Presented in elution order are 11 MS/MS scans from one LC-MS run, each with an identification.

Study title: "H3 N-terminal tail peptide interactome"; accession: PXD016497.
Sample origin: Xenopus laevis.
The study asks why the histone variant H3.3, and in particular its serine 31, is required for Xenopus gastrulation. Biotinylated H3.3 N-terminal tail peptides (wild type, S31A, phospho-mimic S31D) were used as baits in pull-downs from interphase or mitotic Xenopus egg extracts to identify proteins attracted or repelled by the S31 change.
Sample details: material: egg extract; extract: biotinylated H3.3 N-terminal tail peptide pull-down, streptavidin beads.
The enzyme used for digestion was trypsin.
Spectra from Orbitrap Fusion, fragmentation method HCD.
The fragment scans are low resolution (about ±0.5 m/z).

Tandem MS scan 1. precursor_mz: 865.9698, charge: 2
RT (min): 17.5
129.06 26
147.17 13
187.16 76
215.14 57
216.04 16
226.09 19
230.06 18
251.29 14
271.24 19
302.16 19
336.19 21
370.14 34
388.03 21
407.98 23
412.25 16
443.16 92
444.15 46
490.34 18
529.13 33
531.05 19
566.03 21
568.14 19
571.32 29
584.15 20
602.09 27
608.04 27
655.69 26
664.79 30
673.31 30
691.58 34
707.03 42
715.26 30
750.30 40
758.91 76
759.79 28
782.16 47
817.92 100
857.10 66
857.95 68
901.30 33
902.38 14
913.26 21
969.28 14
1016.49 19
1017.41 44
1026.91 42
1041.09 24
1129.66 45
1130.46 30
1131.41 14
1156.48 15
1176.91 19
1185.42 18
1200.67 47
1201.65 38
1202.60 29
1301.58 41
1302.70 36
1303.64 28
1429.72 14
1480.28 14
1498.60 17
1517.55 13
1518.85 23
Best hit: TLSQTAIDTQTKPQAK - 99%
Matched peaks:
| m/z | ion |
|---|---|
| 443.16 | y4 |
| 758.91 | y14 2+ |
| 187.16 | a2 |
| 857.95 | prec-NH3 2+ |
| 857.10 | prec-H2O 2+ |
| 215.14 | b2 |
| 1200.67 | y11 |
| 1129.66 | y10 |
| 1301.58 | y12 |
| 1201.65 | y11 iso1 |
| 1302.70 | y12 iso1 |
| 901.30 | y8 |
| 715.26 | b7 |
| 571.32 | y5 |
| 602.09 | b6 |
| 129.06 | y1-H2O |
| 584.15 | b6-H2O |
| 1016.49 | y9 |
| 302.16 | b3 |
| 531.05 | b5 |
| 412.25 | b4-H2O |
| 1429.72 | y13 |
| 902.38 | y8 iso1 |
| 147.17 | y1 |

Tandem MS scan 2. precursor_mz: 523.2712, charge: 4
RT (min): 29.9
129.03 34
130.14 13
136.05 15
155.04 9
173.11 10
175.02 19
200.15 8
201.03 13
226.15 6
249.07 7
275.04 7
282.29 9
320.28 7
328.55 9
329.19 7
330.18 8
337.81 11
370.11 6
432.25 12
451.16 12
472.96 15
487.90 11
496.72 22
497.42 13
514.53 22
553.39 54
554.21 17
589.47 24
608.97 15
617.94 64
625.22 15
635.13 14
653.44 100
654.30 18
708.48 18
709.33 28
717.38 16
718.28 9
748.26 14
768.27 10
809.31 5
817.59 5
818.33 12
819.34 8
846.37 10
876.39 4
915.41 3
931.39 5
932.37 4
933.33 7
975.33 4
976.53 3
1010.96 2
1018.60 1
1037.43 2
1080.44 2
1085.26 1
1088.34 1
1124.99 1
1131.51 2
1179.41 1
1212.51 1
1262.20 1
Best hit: QAKEEAQAEIEQYRLQR - 99%
Matched peaks:
| m/z | ion |
|---|---|
| 653.44 | y10 2+ |
| 617.94 | y9 2+ |
| 553.39 | y8 2+ |
| 175.02 | y1 |
| 708.48 | y11-H2O 2+ |
| 717.38 | y11 2+ or y5-H2O |
| 608.97 | y9-H2O 2+ |
| 136.05 | imm. Y |
| 432.25 | y6 2+ |
| 768.27 | b7-NH3 |
| 846.37 | y6-NH3 |
| 200.15 | b2 |
| 329.19 | b6 2+ |
| 817.59 | y13 2+ |

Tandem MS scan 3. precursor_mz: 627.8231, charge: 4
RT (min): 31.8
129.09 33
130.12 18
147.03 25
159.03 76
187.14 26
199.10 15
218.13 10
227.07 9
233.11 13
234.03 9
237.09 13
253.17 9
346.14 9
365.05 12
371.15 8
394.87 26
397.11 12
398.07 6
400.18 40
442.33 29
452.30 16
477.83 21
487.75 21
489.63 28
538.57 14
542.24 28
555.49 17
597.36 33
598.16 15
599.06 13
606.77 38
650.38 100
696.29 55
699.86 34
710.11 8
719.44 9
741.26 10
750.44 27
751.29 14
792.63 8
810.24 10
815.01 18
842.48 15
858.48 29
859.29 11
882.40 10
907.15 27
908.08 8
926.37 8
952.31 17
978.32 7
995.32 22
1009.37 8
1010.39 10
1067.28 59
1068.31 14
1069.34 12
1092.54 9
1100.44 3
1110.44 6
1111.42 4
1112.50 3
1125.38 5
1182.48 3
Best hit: IRPETVPSETVSEEAPAAESPRR - 99%
Matched peaks:
| m/z | ion |
|---|---|
| 650.38 | y12 2+ |
| 696.29 | b6 |
| 606.77 | y11 2+ |
| 699.86 | y13 2+ |
| 597.36 | b5 |
| 858.48 | y16 2+ |
| 442.33 | y8 2+ |
| 542.24 | y10 2+ |
| 907.15 | y17 2+ |
| 750.44 | y14 2+ |
| 477.83 | y9 2+ |
| 815.01 | y15 2+ |
| 598.16 | b5 iso1 |
| 1092.54 | b10-H2O |
| 253.17 | b2-NH3 |
| 1009.37 | b9 |
| 1110.44 | b10 |
| 1111.42 | b10 iso1 |

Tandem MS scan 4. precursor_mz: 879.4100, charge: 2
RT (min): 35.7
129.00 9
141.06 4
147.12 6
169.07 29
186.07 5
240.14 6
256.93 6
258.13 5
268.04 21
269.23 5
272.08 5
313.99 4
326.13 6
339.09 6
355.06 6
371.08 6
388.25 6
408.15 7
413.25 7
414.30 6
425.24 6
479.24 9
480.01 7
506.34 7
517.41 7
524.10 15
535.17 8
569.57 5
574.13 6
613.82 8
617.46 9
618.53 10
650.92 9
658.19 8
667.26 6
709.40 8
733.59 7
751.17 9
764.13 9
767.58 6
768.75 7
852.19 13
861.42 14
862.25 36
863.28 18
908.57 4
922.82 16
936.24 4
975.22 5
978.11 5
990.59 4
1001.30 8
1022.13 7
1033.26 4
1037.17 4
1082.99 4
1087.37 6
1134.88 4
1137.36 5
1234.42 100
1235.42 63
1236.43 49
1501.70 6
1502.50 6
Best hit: AGQPAVPNSSGEEEVMR - 90%
Matched peaks:
| m/z | ion |
|---|---|
| 1234.42 | y11 |
| 1235.42 | y11 iso1 |
| 524.10 | b6 |
| 129.00 | b2 |
| 751.17 | y14 2+ |
| 617.46 | y11 2+ |
| 658.19 | y12-H2O 2+ |
| 506.34 | b6-H2O |
| 408.15 | b5-NH3 |
| 1501.70 | y14 |
| 388.25 | y3-NH3 |
| 425.24 | b5 |
| 240.14 | b3-NH3 |
| 256.93 | b3 |
| 667.26 | y12 2+ |
| 1502.50 | y14 iso1 |
| 326.13 | a4 |
| 1137.36 | y10 |
| 936.24 | y8 |

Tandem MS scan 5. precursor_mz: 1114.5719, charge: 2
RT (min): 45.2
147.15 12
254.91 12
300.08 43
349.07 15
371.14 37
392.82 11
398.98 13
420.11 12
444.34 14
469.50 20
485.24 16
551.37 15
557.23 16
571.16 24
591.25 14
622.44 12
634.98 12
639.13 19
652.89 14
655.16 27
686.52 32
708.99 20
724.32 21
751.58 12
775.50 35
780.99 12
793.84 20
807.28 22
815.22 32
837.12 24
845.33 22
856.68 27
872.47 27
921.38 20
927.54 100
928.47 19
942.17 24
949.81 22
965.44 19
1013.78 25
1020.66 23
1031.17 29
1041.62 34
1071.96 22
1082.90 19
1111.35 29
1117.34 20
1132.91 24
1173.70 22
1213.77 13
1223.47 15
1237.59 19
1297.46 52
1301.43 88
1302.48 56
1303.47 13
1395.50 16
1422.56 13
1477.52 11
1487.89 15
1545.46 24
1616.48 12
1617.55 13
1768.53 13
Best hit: SLVALKAEDPSPAGSAVNTASDK - 99%
Matched peaks:
| m/z | ion |
|---|---|
| 927.54 | b9 |
| 1301.43 | y14 |
| 1302.48 | y14 iso1 |
| 300.08 | b3 |
| 371.14 | b4 |
| 1041.62 | b22 2+ |
| 1111.35 | b11 |
| 1545.46 | y16 |
| 1117.34 | y12 |
| 708.99 | y15 2+ |
| 928.47 | b9 iso1 |
| 349.07 | y3 |
| 1617.55 | y17 iso1 |
| 420.11 | y4 |
| 1616.48 | y17 |
| 147.15 | y1 |
| 634.98 | y6 |
| 1477.52 | b16-NH3 |

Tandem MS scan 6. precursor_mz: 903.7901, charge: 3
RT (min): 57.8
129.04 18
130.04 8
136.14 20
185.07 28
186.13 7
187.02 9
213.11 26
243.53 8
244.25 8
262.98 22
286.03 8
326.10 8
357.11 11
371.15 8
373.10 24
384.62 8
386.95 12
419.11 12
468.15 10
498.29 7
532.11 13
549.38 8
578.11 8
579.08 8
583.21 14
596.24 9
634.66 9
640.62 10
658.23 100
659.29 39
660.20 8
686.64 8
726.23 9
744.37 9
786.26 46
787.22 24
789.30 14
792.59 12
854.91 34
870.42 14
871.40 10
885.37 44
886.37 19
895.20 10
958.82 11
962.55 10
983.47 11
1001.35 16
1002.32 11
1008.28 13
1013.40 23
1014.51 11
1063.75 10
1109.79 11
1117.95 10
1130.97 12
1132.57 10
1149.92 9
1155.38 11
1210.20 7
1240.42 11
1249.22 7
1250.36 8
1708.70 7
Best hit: VITSDDLKEPPSGEDLQVQPSTPTR - 90%
Matched peaks:
| m/z | ion |
|---|---|
| 658.23 | y6 |
| 786.26 | y7 |
| 885.37 | y8 |
| 659.29 | y6 iso1 |
| 854.91 | y16 2+ |
| 185.07 | a2 |
| 213.11 | b2 |
| 373.10 | y3 |
| 787.22 | y7 iso1 |
| 1013.40 | y9 |
| 886.37 | y8 iso1 |
| 1001.35 | b9 |
| 792.59 | b15 2+ |
| 1014.51 | y9 iso1 |
| 983.47 | y18 2+ or b9-H2O |
| 1155.38 | y21 2+ |
| 1002.32 | b9 iso1 |
| 962.55 | b18 2+ |
| 187.02 | y3 2+ |
| 744.37 | b7 |
| 286.03 | a3 |
| 1708.70 | y16 |
| 1249.22 | y23 2+ |

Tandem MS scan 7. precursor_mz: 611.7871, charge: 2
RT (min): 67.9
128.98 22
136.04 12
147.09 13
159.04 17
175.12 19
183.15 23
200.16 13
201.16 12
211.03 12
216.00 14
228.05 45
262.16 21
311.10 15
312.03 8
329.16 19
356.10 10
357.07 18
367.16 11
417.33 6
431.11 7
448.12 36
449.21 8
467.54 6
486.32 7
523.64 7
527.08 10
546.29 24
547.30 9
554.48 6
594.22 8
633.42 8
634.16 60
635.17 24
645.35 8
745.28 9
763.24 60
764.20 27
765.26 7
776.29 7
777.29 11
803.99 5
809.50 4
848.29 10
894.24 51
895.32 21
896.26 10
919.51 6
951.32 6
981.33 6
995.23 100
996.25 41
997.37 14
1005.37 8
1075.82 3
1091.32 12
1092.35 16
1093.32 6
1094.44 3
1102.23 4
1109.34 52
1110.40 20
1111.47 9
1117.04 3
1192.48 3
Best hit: INTMEWWSR - 99%
Matched peaks:
| m/z | ion |
|---|---|
| 995.23 | y7 |
| 763.24 | y5 |
| 634.16 | y4 |
| 1109.34 | y8 |
| 894.24 | y6 |
| 228.05 | b2 |
| 996.25 | y7 iso1 |
| 448.12 | y3 |
| 764.20 | y5 iso1 |
| 546.29 | y8-H2O 2+ |
| 635.17 | y4 iso1 |
| 262.16 | y2 |
| 895.32 | y6 iso1 |
| 1110.40 | y8 iso1 |
| 175.12 | y1 |
| 329.16 | b3 |
| 159.04 | imm. W |
| 1092.35 | y8-NH3 |
| 311.10 | b3-H2O |
| 200.16 | a2 |
| 211.03 | b2-NH3 |
| 1091.32 | y8-H2O |
| 745.28 | y5-H2O |
| 449.21 | y3 iso1 |
| 431.11 | y3-NH3 |
| 1093.32 | y8-NH3 iso1 |

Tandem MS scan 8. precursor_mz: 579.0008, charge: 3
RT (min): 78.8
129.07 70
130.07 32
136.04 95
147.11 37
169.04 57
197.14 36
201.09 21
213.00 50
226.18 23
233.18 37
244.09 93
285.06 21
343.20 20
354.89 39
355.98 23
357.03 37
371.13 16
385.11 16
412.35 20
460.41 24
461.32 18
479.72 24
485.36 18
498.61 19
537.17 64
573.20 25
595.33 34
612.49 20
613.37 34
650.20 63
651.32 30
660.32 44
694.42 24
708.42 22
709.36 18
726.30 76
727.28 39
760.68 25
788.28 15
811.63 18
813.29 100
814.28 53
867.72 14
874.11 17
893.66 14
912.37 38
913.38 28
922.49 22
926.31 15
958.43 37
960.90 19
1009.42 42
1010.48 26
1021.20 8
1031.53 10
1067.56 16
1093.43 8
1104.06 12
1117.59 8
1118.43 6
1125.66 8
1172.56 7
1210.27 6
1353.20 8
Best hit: KANVVTLPVYLNFTR - 99%
Matched peaks:
| m/z | ion |
|---|---|
| 813.29 | y6 |
| 136.04 | imm. Y |
| 726.30 | b7 |
| 537.17 | y4 |
| 650.20 | y5 |
| 814.28 | y6 iso1 |
| 1009.42 | y8 |
| 727.28 | b7 iso1 |
| 912.37 | y7 |
| 613.37 | b6 |
| 651.32 | y5 iso1 |
| 913.38 | y7 iso1 |
| 1010.48 | y8 iso1 |
| 573.20 | prec-H2O 3+ |
| 922.49 | b9 |
| 612.49 | y10 2+ |
| 412.35 | b8 2+ |
| 385.11 | a4 |
| 1067.56 | b10-H2O |

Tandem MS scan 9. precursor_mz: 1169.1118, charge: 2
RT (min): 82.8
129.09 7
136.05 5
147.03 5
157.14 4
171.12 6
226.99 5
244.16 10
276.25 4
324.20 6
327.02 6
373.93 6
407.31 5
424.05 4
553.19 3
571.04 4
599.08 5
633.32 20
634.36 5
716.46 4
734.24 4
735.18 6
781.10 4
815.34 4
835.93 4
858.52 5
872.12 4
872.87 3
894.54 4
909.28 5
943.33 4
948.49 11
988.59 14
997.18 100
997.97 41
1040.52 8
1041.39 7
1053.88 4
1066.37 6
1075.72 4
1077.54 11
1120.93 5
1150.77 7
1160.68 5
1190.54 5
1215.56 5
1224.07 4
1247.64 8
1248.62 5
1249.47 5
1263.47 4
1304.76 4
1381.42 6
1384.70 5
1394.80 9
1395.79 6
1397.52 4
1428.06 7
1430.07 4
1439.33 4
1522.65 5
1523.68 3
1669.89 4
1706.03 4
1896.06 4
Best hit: VASSPPEFQFGLTNKTPEFLK - 99%
Matched peaks:
| m/z | ion |
|---|---|
| 997.18 | y17 2+ |
| 633.32 | y5 |
| 948.49 | y16 2+ |
| 1077.54 | y9 |
| 1394.80 | y12 |
| 1040.52 | y18 2+ |
| 1247.64 | y11 |
| 129.09 | y1-H2O |
| 327.02 | b4-H2O |
| 171.12 | b2 |
| 1395.79 | y12 iso1 |
| 147.03 | y1 |
| 634.36 | y5 iso1 |
| 407.31 | y3 |
| 1248.62 | y11 iso1 |
| 1190.54 | y10 |
| 1522.65 | y13 |
| 1896.06 | y16 |
| 943.33 | b9 |
| 815.34 | b8 |
| 1669.89 | y14 |
| 424.05 | b5-H2O |
| 734.24 | y6 |
| 1523.68 | y13 iso1 |

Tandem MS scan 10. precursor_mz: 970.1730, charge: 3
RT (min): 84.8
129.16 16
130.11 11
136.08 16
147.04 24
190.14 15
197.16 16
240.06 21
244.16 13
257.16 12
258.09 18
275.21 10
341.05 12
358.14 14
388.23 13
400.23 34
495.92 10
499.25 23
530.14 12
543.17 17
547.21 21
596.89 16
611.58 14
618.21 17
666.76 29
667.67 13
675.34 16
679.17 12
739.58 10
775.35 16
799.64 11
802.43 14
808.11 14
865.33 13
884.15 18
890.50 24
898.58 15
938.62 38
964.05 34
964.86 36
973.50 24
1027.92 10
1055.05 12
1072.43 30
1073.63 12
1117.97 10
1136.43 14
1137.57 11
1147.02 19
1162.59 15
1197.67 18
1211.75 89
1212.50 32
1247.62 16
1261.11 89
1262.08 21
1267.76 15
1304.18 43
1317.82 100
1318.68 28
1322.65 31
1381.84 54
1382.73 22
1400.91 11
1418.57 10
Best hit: LAYGPGREEVPPEEIADRELAEVLQK - 90%
Matched peaks:
| m/z | ion |
|---|---|
| 1317.82 | b24 2+ |
| 1261.11 | b23 2+ |
| 1211.75 | b22 2+ |
| 1381.84 | b25 2+ |
| 964.05 | prec-H2O 3+ |
| 1072.43 | b10 |
| 147.04 | y1 |
| 973.50 | b9 |
| 1147.02 | b21 2+ |
| 258.09 | y2-NH3 |
| 136.08 | imm. Y |
| 358.14 | b7 2+ |
| 244.16 | y4 2+ |
| 388.23 | y3 |
| 257.16 | y2-H2O |
| 1073.63 | b10 iso1 |
| 1055.05 | b19 2+ |
| 275.21 | y2 |

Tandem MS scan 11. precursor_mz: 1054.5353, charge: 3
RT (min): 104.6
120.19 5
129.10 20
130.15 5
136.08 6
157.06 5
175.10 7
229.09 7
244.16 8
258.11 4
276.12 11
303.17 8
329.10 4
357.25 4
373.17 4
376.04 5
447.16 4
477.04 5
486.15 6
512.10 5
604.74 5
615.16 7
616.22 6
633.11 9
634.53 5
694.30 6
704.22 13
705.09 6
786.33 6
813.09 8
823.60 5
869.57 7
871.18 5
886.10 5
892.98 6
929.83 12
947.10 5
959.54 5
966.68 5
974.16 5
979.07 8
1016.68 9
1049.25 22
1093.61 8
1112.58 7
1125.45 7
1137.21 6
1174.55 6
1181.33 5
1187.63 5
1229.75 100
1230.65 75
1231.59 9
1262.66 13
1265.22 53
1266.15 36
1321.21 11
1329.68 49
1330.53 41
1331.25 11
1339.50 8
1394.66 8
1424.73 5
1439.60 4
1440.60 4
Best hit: [Acetyl]-ADFKEAPLSSRPLGLNPTEYFGLSPEQR - 90%
Matched peaks:
| m/z | ion |
|---|---|
| 1229.75 | y22 2+ |
| 1265.22 | y23 2+ |
| 1329.68 | y24 2+ |
| 704.22 | b6 |
| 929.83 | y25 3+ |
| 633.11 | b5 |
| 1016.68 | y27 3+ |
| 303.17 | y2 |
| 813.09 | b15 2+ |
| 615.16 | b5-H2O |
| 229.09 | b2 |
| 175.10 | y1 |
| 786.33 | y7 |
| 705.09 | b6 iso1 |
| 486.15 | b4-H2O |
| 136.08 | imm. Y |
| 1181.33 | y21 2+ |
| 120.19 | imm. F |
| 959.54 | y17 2+ |
| 512.10 | y4-NH3 |
| 376.04 | b3 |
| 157.06 | y1-H2O |